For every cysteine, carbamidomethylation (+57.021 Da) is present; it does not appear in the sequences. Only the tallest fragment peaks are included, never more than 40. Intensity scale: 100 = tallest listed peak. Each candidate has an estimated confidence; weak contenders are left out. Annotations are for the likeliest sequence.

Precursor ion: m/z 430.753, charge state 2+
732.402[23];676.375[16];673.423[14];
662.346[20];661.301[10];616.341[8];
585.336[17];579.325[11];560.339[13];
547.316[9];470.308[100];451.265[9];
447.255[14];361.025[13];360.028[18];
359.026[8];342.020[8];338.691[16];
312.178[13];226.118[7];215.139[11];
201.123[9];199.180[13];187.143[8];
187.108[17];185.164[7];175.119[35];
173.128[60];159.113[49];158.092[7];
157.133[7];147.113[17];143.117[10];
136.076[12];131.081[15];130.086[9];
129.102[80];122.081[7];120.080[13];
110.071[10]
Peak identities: 175.119 y1, 470.308 y4, 585.336 y5, 732.402 y6, 158.092 y1-NH3, 120.080 imm F
First choice: KFDPVVR [98%]
Mods: none
Calculated mass: 859.4916 Da
Explained intensity: 26%
Bonds covered: 4 of 6
Order not shown by the fragments: P4-V6

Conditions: Sample details: organism: human gut metagenome; material: feces (ex vivo cultured gut microbiota). Peptides were generated by digestion with trypsin. Spectra were acquired by HCD fragmentation; the instrument was Orbitrap Exploris 480.